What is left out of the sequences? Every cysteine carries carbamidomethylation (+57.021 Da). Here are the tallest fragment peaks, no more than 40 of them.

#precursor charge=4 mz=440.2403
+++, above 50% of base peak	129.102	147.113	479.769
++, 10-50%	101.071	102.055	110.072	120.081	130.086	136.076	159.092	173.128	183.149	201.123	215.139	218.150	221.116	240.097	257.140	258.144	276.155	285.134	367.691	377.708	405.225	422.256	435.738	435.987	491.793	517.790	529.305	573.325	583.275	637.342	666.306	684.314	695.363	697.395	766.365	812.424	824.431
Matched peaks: y1 +K 147.113 | y2 +E 276.155 | y7^2+ 422.256 | y8^2+ +D 479.769 | y9^2+ +V 529.305 | y11^2+ +DT 637.342 | y1-H2O 129.102 | y1-NH3 130.086 | y2-H2O 258.144 | b2-H2O 240.097 | b5-NH3 583.275 | b6-NH3 684.314 | a1 101.071 | prec-H2O^4+ 435.738 | prec-NH3^4+ 435.987 | internal TV-CO 173.128 | internal TV 201.123 | immonium E 102.055
Best match: QEVKDTVDGQRILEK, probability 90%
Chemical formula: C74H128N22O27
Theoretical neutral mass: 1756.9319 Da
Cleavages seen: 6 of 14
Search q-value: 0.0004
Protein: GRIP1-associated protein 1 (GRIPAP1, Q4V328)
Organism: Homo sapiens
Neutral mass: 1756.932 Da
Residues the ladder does not order: Q1-K4, D5-T6, G9-L13

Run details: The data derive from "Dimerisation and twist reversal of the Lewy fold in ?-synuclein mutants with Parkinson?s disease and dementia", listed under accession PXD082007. This sample is of Homo sapiens origin. Sample details: material: brain; extract: sarkosyl-insoluble fraction; method: label-free LC-MS/MS, Q Exactive Plus. The protein sample was treated with trypsin for digestion. Which fragmentation method? HCD.